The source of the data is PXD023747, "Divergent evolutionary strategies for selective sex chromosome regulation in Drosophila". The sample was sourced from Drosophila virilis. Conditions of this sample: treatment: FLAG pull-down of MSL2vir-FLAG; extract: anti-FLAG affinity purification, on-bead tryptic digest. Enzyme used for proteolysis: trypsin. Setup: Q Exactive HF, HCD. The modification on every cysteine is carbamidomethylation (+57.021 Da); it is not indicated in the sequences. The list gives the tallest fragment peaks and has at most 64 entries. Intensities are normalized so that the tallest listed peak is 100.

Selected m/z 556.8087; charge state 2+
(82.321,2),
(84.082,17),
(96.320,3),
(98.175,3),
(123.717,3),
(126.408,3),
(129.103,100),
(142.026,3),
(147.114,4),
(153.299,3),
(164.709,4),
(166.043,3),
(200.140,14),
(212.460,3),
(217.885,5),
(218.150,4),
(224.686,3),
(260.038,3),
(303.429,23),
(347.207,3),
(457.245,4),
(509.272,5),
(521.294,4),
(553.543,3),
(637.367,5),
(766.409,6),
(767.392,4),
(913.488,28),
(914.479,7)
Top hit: AKFEKYQAK
Estimated confidence: 0.99
Other contenders: none close
Modified residues: none
Molecular formula: C52H81N13O14
Explained intensity: 72%
Organism: Drosophila virilis
Annotation: [(147.114, "y1 +K"), (218.150, "y2 +A"), (509.272, "y4 +YQ"), (637.367, "y5 +K"), (766.409, "y6 +E"), (913.488, "y7 +F"), (457.245, "y7^2"), (521.294, "y8^2 +K"), (200.140, "b2 +AK"), (347.207, "b3 +F"), (129.103, "y1-H2O"), (84.082, "immonium K-NH3")]